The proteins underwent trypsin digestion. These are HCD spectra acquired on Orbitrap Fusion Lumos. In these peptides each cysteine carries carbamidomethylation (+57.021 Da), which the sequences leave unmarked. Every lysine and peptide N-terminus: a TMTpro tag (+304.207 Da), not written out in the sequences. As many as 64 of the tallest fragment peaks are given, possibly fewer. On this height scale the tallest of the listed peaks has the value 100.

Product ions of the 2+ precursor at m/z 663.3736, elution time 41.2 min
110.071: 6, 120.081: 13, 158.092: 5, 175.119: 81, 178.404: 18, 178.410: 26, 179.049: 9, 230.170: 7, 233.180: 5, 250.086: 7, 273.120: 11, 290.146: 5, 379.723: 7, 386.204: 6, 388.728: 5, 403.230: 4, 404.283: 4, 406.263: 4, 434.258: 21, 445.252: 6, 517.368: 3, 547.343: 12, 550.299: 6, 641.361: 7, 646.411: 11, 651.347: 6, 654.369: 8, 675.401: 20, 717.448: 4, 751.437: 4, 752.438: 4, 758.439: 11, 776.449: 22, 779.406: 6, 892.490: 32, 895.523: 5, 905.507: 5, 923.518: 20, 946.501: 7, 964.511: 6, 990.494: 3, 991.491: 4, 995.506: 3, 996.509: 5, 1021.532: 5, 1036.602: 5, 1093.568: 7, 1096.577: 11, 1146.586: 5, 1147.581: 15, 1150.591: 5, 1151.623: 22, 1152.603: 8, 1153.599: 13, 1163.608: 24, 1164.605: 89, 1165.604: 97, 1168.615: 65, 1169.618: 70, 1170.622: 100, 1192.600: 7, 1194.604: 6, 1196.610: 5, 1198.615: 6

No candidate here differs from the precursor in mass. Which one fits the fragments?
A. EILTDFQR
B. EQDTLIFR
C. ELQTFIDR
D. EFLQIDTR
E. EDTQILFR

Option: C; peptide: ELQTFIDR.

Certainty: almost certain
Annotated peaks:
175.119	y(1)
892.490	y(7)
776.449	b(4)
1151.623	b(7)
434.258	b(1)
675.401	b(3)
923.518	b(5)
120.081	immonium F
547.343	b(2)
273.120	y(2)-NH3
758.439	b(4)-H2O
654.369	p-H2O++
550.299	y(4)
779.406	y(6)
386.204	y(3)-NH3
651.347	y(5)
1036.602	b(6)
290.146	y(2)
905.507	b(5)-H2O
158.092	y(1)-NH3
895.523	a(5)
403.230	y(3)
406.263	a(1)